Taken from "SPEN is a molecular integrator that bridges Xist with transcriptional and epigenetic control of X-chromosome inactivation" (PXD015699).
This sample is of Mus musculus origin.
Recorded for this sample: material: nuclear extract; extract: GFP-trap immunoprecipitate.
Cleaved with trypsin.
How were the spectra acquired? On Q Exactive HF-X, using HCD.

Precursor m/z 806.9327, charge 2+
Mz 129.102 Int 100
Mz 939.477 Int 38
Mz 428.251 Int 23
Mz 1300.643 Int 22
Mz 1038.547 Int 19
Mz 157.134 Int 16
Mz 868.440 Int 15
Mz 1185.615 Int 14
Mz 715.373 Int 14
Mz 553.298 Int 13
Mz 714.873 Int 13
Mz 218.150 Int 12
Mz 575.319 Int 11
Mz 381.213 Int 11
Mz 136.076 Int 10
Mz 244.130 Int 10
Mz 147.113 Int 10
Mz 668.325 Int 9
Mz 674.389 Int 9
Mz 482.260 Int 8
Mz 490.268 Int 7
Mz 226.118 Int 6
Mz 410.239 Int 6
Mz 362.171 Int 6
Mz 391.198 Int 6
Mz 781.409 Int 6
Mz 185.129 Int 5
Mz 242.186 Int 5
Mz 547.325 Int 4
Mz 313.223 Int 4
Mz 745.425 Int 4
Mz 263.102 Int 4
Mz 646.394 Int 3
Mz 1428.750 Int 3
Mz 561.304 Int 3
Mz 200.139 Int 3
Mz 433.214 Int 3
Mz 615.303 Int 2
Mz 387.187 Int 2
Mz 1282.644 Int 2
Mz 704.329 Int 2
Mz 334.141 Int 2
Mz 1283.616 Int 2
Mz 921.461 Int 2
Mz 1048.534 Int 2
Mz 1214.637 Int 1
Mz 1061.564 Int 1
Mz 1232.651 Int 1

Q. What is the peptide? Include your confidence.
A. ALKDFVASIDATYAK
Est. probability: 0.99

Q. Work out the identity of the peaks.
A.
129.102 → y_1-H2O+
939.477 → y_9+
428.251 → b_4+
1300.643 → y_12+
1038.547 → y_10+
157.134 → a_2+
868.440 → y_8+
1185.615 → y_11+
715.373 → y_13++ isotope
553.298 → y_5+
714.873 → y_13++
218.150 → y_2+
575.319 → b_5+
381.213 → y_3+
136.076 → immonium Y
244.130 → int(KD)
147.113 → y_1+
668.325 → y_6+
674.389 → b_6+
482.260 → y_4+
490.268 → int(KDFV)
410.239 → b_4-H2O+
362.171 → int(DFV)
391.198 → int(KDF)
781.409 → y_7+
185.129 → b_2+
242.186 → int(LK)
547.325 → a_5+
313.223 → b_3+
745.425 → b_7+
263.102 → int(DF)
646.394 → a_6+
1428.750 → y_13+
200.139 → y_2-H2O+
387.187 → int(ASID)
1283.616 → y_12-NH3+
921.461 → y_9-H2O+
1214.637 → b_12-H2O+
1232.651 → b_12+

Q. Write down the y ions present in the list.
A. y1, y2, y3, y4, y5, y6, y7, y8, y9, y10, y11, y12 and y13.

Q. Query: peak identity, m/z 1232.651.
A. The peak at m/z 1232.651 is the ion b_12+, which here means the first 12 residues (ALKDFVASIDAT), charge 1+.

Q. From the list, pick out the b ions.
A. b2, b3, b4, b5, b6, b7 and b12.